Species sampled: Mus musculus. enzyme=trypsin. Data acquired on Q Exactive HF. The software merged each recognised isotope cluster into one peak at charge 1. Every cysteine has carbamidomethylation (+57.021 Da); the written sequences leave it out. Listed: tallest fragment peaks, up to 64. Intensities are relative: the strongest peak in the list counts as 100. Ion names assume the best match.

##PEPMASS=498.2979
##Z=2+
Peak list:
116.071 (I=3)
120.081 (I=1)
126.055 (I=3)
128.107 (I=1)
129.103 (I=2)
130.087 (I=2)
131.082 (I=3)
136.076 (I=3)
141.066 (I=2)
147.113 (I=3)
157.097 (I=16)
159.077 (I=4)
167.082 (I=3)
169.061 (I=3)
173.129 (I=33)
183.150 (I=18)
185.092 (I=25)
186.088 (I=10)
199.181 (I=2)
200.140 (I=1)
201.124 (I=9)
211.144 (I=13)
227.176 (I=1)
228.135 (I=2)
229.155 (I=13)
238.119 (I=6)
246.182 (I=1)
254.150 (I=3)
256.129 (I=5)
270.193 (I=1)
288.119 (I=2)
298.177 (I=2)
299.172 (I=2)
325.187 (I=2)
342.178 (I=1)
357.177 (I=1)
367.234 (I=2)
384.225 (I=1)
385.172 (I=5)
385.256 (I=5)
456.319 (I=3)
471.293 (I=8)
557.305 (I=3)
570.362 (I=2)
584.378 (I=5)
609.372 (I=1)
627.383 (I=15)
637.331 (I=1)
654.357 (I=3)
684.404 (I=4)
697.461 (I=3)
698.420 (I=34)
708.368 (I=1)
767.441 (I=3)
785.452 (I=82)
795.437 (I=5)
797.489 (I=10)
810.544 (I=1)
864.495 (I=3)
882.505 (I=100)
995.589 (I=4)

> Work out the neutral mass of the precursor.
Evaluating 2 × (m/z − 1.00728) gives 994.581 Da.

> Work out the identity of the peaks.
y2 +PL	229.155
y3 +R	385.256
y5 +EL	627.383
y6 +A	698.420
y7 +S	785.452
y8 +P	882.505
b2 +IP	211.144
b3 +S	298.177
b7	767.441
b7^2	384.225
b8 +P	864.495
y5-H2O	609.372
a2	183.150
parent	995.589
internal-SA-CO	131.082
internal-SA-H2O	141.066
internal-PS-CO	157.097
internal-SA	159.077
internal-PS-H2O	167.082
internal-PS	185.092
internal-PSA-H2O	238.119
internal-PSA	256.129
internal-LR	270.193
internal-SAE	288.119
internal-PSAE	385.172
internal-PSAELR	654.357

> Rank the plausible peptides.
{"IPSAELRPL": "secure, 99%"}

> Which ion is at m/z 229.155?
Peak m/z 229.155 -> y2: the last 2 residues (PL), charge 1+.

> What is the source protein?
Putative gag-pol protein (gag-pol, A0A346I7J8), residues 451 to 459; number of other genes with the same peptide: 3.

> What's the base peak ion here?
It is y8 at m/z 882.505: the last 8 residues (PSAELRPL), charge 1+.

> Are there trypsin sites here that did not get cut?
None.